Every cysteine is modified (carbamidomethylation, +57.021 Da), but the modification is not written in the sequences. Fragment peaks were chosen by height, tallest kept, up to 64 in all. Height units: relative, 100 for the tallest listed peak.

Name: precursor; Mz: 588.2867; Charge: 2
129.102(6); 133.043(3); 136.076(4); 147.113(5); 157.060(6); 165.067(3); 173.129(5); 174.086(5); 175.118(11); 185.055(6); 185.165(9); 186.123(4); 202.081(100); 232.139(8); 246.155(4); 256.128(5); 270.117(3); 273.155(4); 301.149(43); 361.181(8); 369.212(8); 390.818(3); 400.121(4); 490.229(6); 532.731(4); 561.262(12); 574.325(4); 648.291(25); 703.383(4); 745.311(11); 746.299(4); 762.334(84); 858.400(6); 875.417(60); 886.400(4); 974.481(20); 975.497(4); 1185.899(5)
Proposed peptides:
1) SNVINSAEEGR (confidence 0.99)
Formula: C46H78N16O20; Calculated mass: 1174.5578 Da; Share of listed intensity explained: 78%; Cleavages seen: 8 of 10; From protein: Spliceosome associated factor 3, U4/U6 recycling protein (sart-3, Q17430); Protein's organism: Caenorhabditis elegans; Stretches of unproven order: S1-N2, A7-E8
Fragment matches:
129.102(6) [unassigned]; 133.043(3) [unassigned]; 136.076(4) [unassigned]; 147.113(5) [unassigned]; 157.060(6) [unassigned]; 165.067(3) [unassigned]; 173.129(5) [unassigned]; 174.086(5) [a2]; 175.118(11) [y1]; 185.055(6) [b2-17]; 185.165(9) [unassigned]; 186.123(4) [unassigned]; 202.081(100) [b2]; 232.139(8) [y2]; 246.155(4) [unassigned]; 256.128(5) [unassigned]; 270.117(3) [unassigned]; 273.155(4) [a3]; 301.149(43) [b3]; 361.181(8) [y3]; 369.212(8) [unassigned]; 390.818(3) [unassigned]; 400.121(4) [unassigned]; 490.229(6) [unassigned]; 532.731(4) [unassigned]; 561.262(12) [y5]; 574.325(4) [unassigned]; 648.291(25) [y6]; 703.383(4) [unassigned]; 745.311(11) [y7-17]; 746.299(4) [unassigned]; 762.334(84) [y7]; 858.400(6) [unassigned]; 875.417(60) [y8]; 886.400(4) [unassigned]; 974.481(20) [y9]; 975.497(4) [unassigned]; 1185.899(5) [unassigned]

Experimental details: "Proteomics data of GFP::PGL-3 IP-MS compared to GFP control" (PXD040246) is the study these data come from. Organism(s): Caenorhabditis elegans. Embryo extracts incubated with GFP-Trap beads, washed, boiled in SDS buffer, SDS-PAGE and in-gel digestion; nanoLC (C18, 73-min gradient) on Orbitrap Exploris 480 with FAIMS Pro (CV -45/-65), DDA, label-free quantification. Enzyme used for proteolysis: trypsin. Spectra were recorded on Orbitrap Exploris 480 using HCD fragmentation.